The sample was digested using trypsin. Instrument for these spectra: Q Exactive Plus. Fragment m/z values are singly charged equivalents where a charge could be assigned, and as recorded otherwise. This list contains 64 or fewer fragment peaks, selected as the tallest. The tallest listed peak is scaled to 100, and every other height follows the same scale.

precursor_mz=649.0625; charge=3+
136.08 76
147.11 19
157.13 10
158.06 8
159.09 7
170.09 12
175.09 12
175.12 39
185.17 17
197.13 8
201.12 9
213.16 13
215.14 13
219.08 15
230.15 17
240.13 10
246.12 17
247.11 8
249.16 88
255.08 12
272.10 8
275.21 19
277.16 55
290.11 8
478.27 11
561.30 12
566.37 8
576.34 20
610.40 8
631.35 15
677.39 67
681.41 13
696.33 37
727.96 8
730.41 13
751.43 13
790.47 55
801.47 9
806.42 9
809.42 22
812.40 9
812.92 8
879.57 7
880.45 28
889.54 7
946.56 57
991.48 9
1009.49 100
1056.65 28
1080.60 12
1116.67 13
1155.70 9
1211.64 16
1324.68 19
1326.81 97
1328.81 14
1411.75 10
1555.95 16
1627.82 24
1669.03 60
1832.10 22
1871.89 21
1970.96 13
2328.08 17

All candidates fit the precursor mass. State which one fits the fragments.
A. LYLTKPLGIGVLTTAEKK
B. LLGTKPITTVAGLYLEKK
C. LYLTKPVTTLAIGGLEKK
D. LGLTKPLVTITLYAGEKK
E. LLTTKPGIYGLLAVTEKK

Option A. Ion types: b and y; matched: 15 for A, 4 for B, 8 for C, 4 for D and 3 for E.

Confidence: near certain
What each peak is:
  136.08 imm(Y)
  147.11 y1
  185.17 VL-CO internal
  197.13 LT-H2O internal
  213.16 VL internal
  215.14 LT internal
  230.15 TK internal
  249.16 a2
  275.21 y2
  277.16 b2
  576.34 y5
  677.39 y6
  727.96 y14^2+
  790.47 y7
  889.54 y8
  946.56 y9
  1056.65 b10
  1116.67 y11
  1326.81 y13
  1555.95 y15
  1669.03 y16
  1832.10 y17